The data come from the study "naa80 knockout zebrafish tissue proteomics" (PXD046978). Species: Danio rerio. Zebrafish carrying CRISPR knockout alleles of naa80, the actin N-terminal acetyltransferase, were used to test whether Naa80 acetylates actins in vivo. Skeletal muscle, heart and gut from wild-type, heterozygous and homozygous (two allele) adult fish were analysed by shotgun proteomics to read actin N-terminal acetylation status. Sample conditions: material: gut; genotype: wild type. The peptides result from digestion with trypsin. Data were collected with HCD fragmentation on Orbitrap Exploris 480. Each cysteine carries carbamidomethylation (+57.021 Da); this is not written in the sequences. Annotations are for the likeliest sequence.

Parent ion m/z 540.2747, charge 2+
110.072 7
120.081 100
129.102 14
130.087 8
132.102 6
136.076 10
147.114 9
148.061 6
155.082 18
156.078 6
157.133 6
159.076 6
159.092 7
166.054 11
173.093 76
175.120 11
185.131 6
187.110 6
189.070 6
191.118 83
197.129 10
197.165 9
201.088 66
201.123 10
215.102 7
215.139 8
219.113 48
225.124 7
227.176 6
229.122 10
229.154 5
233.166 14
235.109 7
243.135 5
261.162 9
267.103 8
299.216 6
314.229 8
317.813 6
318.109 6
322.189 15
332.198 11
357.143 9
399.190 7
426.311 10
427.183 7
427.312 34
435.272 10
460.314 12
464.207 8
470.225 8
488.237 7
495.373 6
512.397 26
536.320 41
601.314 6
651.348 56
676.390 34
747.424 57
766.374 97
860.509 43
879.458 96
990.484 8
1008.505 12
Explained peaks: y1 +R (175.120); y2 +F (322.189); y3 +I (435.272); y4 +T (536.320); y5 +D (651.348); y6 +D (766.374); y7 +L (879.458); y8 +E (1008.505); b2 +AE (201.088); y8-H2O (990.484); a2 (173.093); int(TI-H2O) (197.129); int(TI) (215.139); int(EL-H2O) (225.124); int(IF-CO) (233.166); int(EL) (243.135); int(IF) (261.162); immonium F (120.081)
What it could be:
1. AELDDTIFR	0.99
Calculated mass: 1078.5295 Da
Explained intensity: 50%
Bonds covered: 8 of 8
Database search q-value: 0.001